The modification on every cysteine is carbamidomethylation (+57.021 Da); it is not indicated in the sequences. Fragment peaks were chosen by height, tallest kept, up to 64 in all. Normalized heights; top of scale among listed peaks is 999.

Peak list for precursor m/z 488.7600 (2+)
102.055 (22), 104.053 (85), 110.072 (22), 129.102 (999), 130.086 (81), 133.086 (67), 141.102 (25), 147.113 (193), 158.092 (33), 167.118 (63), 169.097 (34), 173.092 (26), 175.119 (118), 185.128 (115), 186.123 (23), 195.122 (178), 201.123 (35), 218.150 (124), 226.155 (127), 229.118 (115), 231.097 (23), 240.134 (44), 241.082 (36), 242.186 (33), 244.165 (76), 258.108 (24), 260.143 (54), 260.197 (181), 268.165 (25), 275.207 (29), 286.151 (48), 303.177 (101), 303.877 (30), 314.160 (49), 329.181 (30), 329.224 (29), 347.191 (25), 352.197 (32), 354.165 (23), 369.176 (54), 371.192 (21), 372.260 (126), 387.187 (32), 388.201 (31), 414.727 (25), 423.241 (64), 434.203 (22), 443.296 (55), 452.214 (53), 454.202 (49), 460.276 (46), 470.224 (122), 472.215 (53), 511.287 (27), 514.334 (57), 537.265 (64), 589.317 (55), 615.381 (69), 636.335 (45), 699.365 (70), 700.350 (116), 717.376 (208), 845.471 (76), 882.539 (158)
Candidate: MKQELEAK (high)
Error: -0.5 ppm; Measured neutral mass: 975.505 Da
Explained peaks:
imm. E: 102.055
imm. M: 104.053
y1-H2O: 129.102
y1-NH3: 130.086
y1: 147.113
y2-NH3: 201.123
y2: 218.150
b2: 260.143
y3-H2O: 329.181
y3: 347.191
internal QEL: 371.192
b3: 388.201
y7-NH3 2+: 414.727
y7 2+: 423.241
y4: 460.276
y5: 589.317
y6-H2O: 699.365
y6-NH3: 700.350
y6: 717.376
y7: 845.471

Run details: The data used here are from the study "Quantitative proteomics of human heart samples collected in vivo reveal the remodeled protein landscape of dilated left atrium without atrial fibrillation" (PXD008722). Taxonomy: Homo sapiens. Conditions of this sample: material: right atrium biopsy; clinical group: mitral valve regurgitation; fraction: 9. Cleavage enzyme: trypsin. Fragment spectra were generated by HCD and measured on Q Exactive.